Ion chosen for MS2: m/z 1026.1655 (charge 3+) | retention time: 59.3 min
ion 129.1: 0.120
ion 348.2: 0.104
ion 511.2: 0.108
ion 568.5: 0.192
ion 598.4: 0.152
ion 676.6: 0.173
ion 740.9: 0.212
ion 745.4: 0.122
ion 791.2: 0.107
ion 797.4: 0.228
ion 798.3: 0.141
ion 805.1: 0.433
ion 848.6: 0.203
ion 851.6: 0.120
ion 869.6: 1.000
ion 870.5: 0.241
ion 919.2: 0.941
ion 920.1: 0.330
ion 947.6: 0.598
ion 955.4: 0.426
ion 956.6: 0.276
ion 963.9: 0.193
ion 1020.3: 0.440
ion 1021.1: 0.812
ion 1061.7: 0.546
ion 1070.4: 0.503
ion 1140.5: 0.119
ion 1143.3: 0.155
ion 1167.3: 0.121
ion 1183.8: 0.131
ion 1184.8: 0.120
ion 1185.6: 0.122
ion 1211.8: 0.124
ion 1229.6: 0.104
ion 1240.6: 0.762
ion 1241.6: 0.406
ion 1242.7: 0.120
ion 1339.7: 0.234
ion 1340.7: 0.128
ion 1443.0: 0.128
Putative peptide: SVSETRHPLQSEEQEVGIDPLFSYSNK (confidence 99%)
Error: -1.3 ppm; Intensity explained: 73%; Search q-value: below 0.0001; Measured neutral mass: 3075.475 Da; Residues whose order the peaks leave open: S1-H7, P8-Q10, S11-E12, P20-L21, S25-K27
Assignments: 869.6 b15^2, 919.2 b16^2, 1240.6 y11, 947.6 b17^2, 1061.7 b19^2, 1070.4 y9, 1020.3 precursor-H2O^3, 805.1 b14^2, 955.4 y8, 1241.6 y11 iso1, 956.6 y8 iso1, 1339.7 y12, 797.4 b7, 740.9 b13^2, 568.5 b10^2, 676.6 b12^2, 598.4 y5, 798.3 b7 iso1, 1340.7 y12 iso1, 745.4 y6, 129.1 y1-H2O, 1140.5 y20^2, 511.2 y4, 348.2 y3

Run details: The sample comes from Mus musculus. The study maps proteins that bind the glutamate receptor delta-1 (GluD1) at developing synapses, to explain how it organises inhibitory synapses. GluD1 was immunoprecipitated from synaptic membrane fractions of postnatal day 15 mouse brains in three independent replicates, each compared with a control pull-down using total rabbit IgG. Sample conditions: strain: Swiss; material: brain synaptic membrane fraction; time: postnatal day 15; extract: immunoprecipitation, on-bead tryptic digest. Protease for the digest: trypsin. The mass spectrometer used was Orbitrap Fusion Lumos, with HCD as the fragmentation method. Fragments were measured at unit resolution, so match them within 0.5 m/z.